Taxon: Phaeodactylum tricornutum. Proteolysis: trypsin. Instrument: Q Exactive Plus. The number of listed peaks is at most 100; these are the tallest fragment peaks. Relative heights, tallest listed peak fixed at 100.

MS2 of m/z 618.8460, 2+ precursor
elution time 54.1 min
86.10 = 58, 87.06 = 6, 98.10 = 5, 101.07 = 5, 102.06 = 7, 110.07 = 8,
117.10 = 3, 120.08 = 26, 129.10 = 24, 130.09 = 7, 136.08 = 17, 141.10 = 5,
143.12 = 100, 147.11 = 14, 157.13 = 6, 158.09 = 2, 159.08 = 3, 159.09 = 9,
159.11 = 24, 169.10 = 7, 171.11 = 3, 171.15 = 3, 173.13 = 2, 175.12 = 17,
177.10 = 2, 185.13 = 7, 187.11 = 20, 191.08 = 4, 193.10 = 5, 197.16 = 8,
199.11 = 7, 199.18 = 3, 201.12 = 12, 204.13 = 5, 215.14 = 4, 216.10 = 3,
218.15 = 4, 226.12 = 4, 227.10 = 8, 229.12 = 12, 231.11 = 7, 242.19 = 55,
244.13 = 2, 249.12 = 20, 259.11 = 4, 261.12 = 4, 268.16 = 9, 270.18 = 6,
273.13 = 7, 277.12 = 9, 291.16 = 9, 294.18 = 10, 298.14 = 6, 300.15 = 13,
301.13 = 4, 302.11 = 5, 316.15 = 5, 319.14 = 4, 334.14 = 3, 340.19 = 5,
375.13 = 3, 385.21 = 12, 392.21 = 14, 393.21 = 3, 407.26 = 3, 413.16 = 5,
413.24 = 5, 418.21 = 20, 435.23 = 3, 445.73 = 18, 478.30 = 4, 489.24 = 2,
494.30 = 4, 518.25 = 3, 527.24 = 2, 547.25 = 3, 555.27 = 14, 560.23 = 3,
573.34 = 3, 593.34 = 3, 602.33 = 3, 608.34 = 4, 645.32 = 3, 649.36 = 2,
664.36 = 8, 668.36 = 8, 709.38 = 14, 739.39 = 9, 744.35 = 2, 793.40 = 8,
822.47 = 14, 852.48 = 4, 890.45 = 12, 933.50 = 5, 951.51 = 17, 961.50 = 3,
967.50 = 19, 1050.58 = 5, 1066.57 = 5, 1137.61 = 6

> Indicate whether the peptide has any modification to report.
Yes, the peptide carries carbamidomethylation on the N-terminus.

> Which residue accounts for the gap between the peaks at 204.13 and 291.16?
The gap equals 87.03 and corresponds to serine (S), which has a residue mass of 87.03.

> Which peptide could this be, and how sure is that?
[Carbamidomethyl]-LVDLAIYTSGK
Probability correct: 0.90
Alternative assignments: none in contention

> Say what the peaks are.
m/z 86.10: imm. L/I
m/z 129.10: y1-18
m/z 130.09: y1-17
m/z 136.08: imm. Y
m/z 143.12: a1
m/z 147.11: y1
m/z 157.13: int LA-28
m/z 171.11: b1
m/z 185.13: int LA
m/z 187.11: y2-17
m/z 201.12: int DL-28
m/z 204.13: y2
m/z 229.12: int DL
m/z 242.19: a2
m/z 270.18: b2
m/z 291.16: y3
m/z 300.15: int DLA
m/z 385.21: b3
m/z 392.21: y4
m/z 413.24: int DLAI
m/z 555.27: y5
m/z 668.36: y6
m/z 739.39: y7
m/z 852.48: y8
m/z 967.50: y9
m/z 1066.57: y10

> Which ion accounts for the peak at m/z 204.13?
At m/z 204.13 the ion is y2, which denotes the last 2 residues (GK), charge 1+.

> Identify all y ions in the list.
y1, y2, y3, y4, y5, y6, y7, y8, y9 and y10.